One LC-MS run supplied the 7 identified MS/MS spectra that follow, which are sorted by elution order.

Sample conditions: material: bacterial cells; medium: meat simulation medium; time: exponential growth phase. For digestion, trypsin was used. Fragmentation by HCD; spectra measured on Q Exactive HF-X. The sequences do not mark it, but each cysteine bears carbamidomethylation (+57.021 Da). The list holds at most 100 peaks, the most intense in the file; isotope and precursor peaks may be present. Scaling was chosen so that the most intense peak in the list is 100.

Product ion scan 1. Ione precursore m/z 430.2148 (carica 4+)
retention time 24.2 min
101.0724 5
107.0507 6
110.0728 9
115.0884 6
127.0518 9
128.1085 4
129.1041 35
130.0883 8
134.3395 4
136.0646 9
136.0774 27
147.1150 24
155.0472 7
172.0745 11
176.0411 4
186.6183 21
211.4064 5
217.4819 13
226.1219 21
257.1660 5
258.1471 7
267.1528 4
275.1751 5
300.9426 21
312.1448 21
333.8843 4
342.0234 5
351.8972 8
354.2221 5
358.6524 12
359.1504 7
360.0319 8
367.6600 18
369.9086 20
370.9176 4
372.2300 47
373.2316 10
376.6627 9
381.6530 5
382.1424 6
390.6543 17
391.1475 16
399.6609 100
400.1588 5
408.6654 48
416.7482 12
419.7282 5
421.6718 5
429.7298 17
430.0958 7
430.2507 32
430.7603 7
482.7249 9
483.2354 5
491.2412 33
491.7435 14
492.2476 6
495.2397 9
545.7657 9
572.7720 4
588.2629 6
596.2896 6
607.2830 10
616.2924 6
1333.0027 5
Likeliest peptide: GNVAHHHIDYSDPQK (0.90)
Calculated monoisotopic mass: 1716.7968 Da | Precursor mass error: +19.3 ppm
Fragment ions:
y1: 147.1150
y2: 275.1751
y3: 372.2300
y3++: 186.6183
y8++: 483.2354
b2: 172.0745
b6: 616.2924
b9++: 491.2412
b10++: 572.7720
y1-H2O: 129.1041
y1-NH3: 130.0883
y2-H2O: 257.1660
y2-NH3: 258.1471
b2-NH3: 155.0472
b9-NH3++: 482.7249
b11-H2O++: 607.2830
immonium Q: 101.0724
immonium H: 110.0728
immonium Y: 136.0774
y3 iso1: 373.2316
b9++ iso1: 491.7435
b9++ iso2: 492.2476

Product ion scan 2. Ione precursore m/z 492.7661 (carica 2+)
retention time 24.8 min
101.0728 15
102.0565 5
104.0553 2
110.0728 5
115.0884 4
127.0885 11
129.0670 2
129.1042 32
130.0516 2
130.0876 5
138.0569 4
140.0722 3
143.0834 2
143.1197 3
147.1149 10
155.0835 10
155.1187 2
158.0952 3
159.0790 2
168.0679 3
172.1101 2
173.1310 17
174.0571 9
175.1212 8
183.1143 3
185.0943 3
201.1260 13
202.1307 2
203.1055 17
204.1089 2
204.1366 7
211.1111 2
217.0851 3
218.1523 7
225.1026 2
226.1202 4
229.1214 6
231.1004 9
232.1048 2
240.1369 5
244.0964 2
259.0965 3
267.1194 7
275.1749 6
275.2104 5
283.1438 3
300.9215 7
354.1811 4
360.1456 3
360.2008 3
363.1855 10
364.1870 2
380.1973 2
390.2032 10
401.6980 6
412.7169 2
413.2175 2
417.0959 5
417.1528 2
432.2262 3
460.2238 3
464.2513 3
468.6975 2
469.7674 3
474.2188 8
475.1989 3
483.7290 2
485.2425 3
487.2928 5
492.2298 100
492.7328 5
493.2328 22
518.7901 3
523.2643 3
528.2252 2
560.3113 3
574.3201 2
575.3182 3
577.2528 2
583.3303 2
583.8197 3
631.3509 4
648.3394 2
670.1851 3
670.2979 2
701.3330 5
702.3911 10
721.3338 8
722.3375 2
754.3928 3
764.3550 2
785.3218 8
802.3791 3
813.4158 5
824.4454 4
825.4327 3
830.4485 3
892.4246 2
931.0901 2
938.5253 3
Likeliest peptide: GPQAANVEKA (0.99)
Calculated monoisotopic mass: 983.5036 Da | Precursor mass error: +14.2 ppm
Fragment ions:
y2: 218.1523
y5: 560.3113
y6: 631.3509
y7: 702.3911
y8: 830.4485
y9++: 464.2513
b2: 155.0835
b3: 283.1438
b4: 354.1811
y2-NH3: 201.1260
y8-NH3: 813.4158
a2: 127.0885
immonium Q: 101.0728
immonium E: 102.0565
y2-NH3 iso1: 202.1307

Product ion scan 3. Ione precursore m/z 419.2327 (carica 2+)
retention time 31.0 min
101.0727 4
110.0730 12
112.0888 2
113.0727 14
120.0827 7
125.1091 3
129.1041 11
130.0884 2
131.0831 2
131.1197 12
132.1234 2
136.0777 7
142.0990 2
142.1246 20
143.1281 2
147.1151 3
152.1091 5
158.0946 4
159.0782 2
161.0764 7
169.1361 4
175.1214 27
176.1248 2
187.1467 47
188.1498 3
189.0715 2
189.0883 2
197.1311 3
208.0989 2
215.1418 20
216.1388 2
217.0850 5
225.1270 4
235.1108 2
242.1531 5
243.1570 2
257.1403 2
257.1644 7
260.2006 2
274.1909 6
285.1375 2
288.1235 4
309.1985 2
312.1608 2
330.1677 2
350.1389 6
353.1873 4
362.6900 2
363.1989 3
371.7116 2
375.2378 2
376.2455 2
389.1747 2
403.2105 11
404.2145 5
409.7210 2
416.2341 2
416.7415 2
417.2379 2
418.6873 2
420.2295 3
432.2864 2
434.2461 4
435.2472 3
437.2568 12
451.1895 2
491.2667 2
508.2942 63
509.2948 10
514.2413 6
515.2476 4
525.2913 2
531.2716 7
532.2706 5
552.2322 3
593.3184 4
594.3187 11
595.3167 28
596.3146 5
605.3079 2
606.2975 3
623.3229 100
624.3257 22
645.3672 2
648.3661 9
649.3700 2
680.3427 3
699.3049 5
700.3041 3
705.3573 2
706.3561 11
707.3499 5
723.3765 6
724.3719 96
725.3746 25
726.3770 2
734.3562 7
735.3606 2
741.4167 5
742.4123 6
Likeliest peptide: ITDAYVR (0.99)
Calculated monoisotopic mass: 836.4392 Da | Precursor mass error: +13.9 ppm
Fragment ions:
y1: 175.1214
y2: 274.1909
y3: 437.2568
y4: 508.2942
y5: 623.3229
y6: 724.3719
y6++: 362.6900
b2: 215.1418
b3: 330.1677
y1-NH3: 158.0946
y2-NH3: 257.1644
y4-NH3: 491.2667
y5-H2O: 605.3079
y5-NH3: 606.2975
y6-H2O: 706.3561
y6-NH3: 707.3499
b2-H2O: 197.1311
a2: 187.1467
TD-CO internal: 189.0883
TD internal: 217.0850
AY internal: 235.1108
TDA internal: 288.1235
DAY internal: 350.1389
TDAY internal: 451.1895
immonium R-NH3: 112.0888
immonium Y: 136.0777
y1 iso1: 176.1248
a2 iso1: 188.1498
y4 iso1: 509.2948
y5 iso1: 624.3257
y6 iso1: 725.3746
y6 iso2: 726.3770

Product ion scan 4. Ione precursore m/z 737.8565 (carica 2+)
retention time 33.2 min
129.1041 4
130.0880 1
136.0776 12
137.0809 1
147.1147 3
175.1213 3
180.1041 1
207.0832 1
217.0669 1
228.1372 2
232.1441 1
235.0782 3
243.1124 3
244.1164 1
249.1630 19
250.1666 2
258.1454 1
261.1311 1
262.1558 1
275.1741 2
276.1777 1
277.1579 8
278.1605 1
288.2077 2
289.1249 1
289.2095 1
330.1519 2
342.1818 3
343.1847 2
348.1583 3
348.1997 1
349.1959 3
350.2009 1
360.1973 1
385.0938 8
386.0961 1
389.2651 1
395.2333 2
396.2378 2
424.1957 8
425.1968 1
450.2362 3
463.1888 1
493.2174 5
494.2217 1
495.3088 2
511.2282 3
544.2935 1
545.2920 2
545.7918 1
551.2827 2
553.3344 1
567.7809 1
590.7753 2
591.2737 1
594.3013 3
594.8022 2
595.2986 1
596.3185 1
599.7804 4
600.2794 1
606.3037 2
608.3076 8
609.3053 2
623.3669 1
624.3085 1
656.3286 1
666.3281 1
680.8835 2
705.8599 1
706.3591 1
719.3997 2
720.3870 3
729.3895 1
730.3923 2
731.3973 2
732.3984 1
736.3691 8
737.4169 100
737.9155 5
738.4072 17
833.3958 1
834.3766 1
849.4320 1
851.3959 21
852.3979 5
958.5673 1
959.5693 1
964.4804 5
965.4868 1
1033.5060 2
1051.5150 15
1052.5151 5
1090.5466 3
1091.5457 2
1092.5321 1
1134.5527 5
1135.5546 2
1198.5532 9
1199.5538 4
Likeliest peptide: YIM[+15.9949]SIDQGTTSSR (0.99)
Calculated monoisotopic mass: 1473.6770 Da | Precursor mass error: +14.6 ppm
Fragment ions:
y1: 175.1213
y2: 262.1558
y4: 450.2362
y5: 551.2827
y6: 608.3076
y8: 851.3959
y9: 964.4804
y10: 1051.5150
y11: 1198.5532
y11++: 599.7804
y12++: 656.3286
b2: 277.1579
b3: 424.1957
b4: 511.2282
b5: 624.3085
y8-NH3: 834.3766
y10-H2O: 1033.5060
y11-CH4SO: 1134.5527
y11-CH4SO++: 567.7809
y11-H2O++: 590.7753
b3-CH4SO: 360.1973
b4-H2O: 493.2174
b5-H2O: 606.3037
a2: 249.1630
a5: 596.3185
prec-CH4SO++: 705.8599
M[+15.9949]S-CO internal: 207.0832
M[+15.9949]S-H2O internal: 217.0669
M[+15.9949]S internal: 235.0782
IM[+15.9949] internal: 261.1311
M[+15.9949]SID internal: 463.1888
immonium Y: 136.0776
immonium Y iso1: 137.0809
a2 iso1: 250.1666
b2 iso1: 278.1605
b3 iso1: 425.1968
b4-H2O iso1: 494.2217
y11-H2O++ iso1: 591.2737
y11++ iso1: 600.2794
y6 iso1: 609.3053
prec-CH4SO++ iso1: 706.3591
y8 iso1: 852.3979
y9 iso1: 965.4868
y10 iso1: 1052.5151
y11-CH4SO iso1: 1135.5546
y11 iso1: 1199.5538

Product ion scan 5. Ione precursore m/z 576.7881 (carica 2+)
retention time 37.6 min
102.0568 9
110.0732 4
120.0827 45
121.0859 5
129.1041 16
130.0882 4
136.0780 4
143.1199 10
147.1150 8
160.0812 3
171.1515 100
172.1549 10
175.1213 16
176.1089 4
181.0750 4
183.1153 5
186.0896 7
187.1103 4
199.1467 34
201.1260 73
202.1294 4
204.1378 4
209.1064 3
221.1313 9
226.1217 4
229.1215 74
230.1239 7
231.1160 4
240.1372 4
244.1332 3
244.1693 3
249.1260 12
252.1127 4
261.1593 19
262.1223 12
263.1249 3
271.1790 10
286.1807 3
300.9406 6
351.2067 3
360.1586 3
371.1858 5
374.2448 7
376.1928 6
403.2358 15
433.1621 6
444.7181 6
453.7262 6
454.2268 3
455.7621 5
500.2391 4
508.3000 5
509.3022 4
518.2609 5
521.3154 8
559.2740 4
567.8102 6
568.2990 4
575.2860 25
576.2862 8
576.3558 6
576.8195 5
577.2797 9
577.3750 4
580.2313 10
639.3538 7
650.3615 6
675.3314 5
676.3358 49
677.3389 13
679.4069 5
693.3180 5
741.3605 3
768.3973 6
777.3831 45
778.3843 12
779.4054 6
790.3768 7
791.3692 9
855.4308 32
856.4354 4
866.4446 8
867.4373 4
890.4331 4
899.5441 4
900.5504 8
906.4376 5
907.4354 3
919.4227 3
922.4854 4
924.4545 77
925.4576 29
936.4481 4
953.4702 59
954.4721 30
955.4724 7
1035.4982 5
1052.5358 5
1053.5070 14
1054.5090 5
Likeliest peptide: VEFTTGDVER (0.99)
Calculated monoisotopic mass: 1151.5459 Da | Precursor mass error: +13.7 ppm
Fragment ions:
y1: 175.1213
y3: 403.2358
y4: 518.2609
y6: 676.3358
y7: 777.3831
y8: 924.4545
y9: 1053.5070
b2: 229.1215
b3: 376.1928
y8-H2O: 906.4376
y8-H2O++: 453.7262
a2: 201.1260
immonium E: 102.0568
immonium F: 120.0827
immonium F iso1: 121.0859
a2 iso1: 202.1294
b2 iso1: 230.1239
y8-H2O++ iso1: 454.2268
y6 iso1: 677.3389
y7 iso1: 778.3843
y8-H2O iso1: 907.4354
y8 iso1: 925.4576
y9 iso1: 1054.5090
Likely interfering peptide: VVSSEEFINK, 2+, precursor 576.31. Ions: y1 147.1150, b2 199.1467, y2 261.1593, b3 286.1807, y3 374.2448, y4 521.3154, y5 650.3615, y6 779.4054, y8 953.4702, y9 1052.5358

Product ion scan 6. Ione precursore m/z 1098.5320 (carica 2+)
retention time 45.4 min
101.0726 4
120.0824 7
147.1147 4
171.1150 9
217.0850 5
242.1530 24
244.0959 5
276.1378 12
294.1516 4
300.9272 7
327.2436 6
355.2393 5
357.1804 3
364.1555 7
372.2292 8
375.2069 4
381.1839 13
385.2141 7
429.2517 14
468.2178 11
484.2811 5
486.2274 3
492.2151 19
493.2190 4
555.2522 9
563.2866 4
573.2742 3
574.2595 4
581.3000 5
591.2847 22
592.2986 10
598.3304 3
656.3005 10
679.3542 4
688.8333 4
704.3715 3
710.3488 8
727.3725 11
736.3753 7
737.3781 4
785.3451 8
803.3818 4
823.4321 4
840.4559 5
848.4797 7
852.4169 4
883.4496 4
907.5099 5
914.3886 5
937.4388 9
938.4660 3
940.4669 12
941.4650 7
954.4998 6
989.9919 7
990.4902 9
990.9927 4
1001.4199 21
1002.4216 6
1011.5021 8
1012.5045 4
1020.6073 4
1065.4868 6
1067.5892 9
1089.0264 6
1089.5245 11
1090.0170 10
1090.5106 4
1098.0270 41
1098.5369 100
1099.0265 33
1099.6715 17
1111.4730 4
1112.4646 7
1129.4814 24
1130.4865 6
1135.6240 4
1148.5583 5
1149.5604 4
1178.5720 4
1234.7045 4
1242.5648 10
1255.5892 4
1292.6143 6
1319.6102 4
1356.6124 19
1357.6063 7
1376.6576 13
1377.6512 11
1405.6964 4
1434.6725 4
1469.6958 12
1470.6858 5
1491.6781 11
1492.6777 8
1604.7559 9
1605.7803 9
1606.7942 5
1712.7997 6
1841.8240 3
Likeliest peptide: VAALENELNIQSEETSSSM[+15.9949]K (0.99)
Calculated monoisotopic mass: 2195.0264 Da | Precursor mass error: +10.5 ppm
Fragment ions:
y1: 147.1147
y2: 294.1516
y3: 381.1839
y4: 468.2178
y5: 555.2522
y6: 656.3005
y7: 785.3451
y8: 914.3886
y9: 1001.4199
y10: 1129.4814
y11: 1242.5648
y12: 1356.6124
y13: 1469.6958
y15: 1712.7997
y16: 1841.8240
b2: 171.1150
b3: 242.1530
b4: 355.2393
b5: 484.2811
b6: 598.3304
b7: 727.3725
b8: 840.4559
b9: 954.4998
b10: 1067.5892
y3-NH3: 364.1555
y6-CH4SO: 592.2986
y10-CH4SO: 1065.4868
y10-H2O: 1111.4730
y10-NH3: 1112.4646
y11-CH4SO: 1178.5720
y12-CH4SO: 1292.6143
y13-CH4SO: 1405.6964
b6-NH3: 581.3000
b7-NH3: 710.3488
b8-NH3: 823.4321
a4: 327.2436
prec-H2O++: 1089.5245
prec++: 1098.5369
SE internal: 217.0850
EN internal: 244.0959
LEN internal: 357.1804
AALE internal: 385.2141
LENE internal: 486.2274
immonium Q: 101.0726
y9 iso1: 1002.4216
prec-H2O++ iso1: 1090.0170
prec-H2O++ iso2: 1090.5106
y10 iso1: 1130.4865
y12 iso1: 1357.6063

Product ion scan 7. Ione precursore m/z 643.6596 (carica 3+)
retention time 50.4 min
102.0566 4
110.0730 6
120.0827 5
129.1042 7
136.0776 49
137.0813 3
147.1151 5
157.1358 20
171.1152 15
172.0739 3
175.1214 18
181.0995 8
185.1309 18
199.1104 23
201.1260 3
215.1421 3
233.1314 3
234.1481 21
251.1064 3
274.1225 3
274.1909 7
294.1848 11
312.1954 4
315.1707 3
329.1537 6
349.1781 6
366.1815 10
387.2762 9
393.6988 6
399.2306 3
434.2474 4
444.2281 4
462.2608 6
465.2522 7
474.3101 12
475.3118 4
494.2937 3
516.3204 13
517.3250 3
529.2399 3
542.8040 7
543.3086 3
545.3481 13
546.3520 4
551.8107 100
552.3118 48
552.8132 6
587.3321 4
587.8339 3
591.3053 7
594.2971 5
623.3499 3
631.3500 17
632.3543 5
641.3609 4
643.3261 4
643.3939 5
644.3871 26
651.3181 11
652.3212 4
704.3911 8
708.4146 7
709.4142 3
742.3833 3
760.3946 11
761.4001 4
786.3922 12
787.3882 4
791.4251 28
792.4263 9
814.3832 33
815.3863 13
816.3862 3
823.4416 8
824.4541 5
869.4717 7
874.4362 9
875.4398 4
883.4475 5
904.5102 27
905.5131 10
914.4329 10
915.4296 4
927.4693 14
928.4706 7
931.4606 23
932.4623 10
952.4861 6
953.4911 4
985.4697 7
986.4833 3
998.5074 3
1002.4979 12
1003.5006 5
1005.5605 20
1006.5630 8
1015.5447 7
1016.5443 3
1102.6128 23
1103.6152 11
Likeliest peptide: DLHVEGYLAGNEDELVR (0.99)
Calculated monoisotopic mass: 1927.9276 Da | Precursor mass error: +15.2 ppm
Fragment ions:
y1: 175.1214
y2: 274.1909
y3: 387.2762
y4: 516.3204
y5: 631.3500
y6: 760.3946
y7: 874.4362
y8: 931.4606
y9: 1002.4979
b3: 366.1815
b4: 465.2522
b4++: 233.1314
b5: 594.2971
b6: 651.3181
b7: 814.3832
b8: 927.4693
b9: 998.5074
y6-H2O: 742.3833
y8-NH3: 914.4329
y9-NH3: 985.4697
a2: 201.1260
a7: 786.3922
immonium E: 102.0566
immonium H: 110.0730
immonium Y: 136.0776
immonium Y iso1: 137.0813
y4 iso1: 517.3250
y5 iso1: 632.3543
b6 iso1: 652.3212
y6 iso1: 761.4001
b7 iso1: 815.3863
b7 iso2: 816.3862
y7 iso1: 875.4398
y8-NH3 iso1: 915.4296
b8 iso1: 928.4706
y8 iso1: 932.4623
y9 iso1: 1003.5006
Likely interfering peptide: YPSYHQSLEDYASVLR, 3+, precursor 643.32. Ions: y4 474.3101, y5 545.3481, y6 708.4146, y7 823.4416, y8 952.4861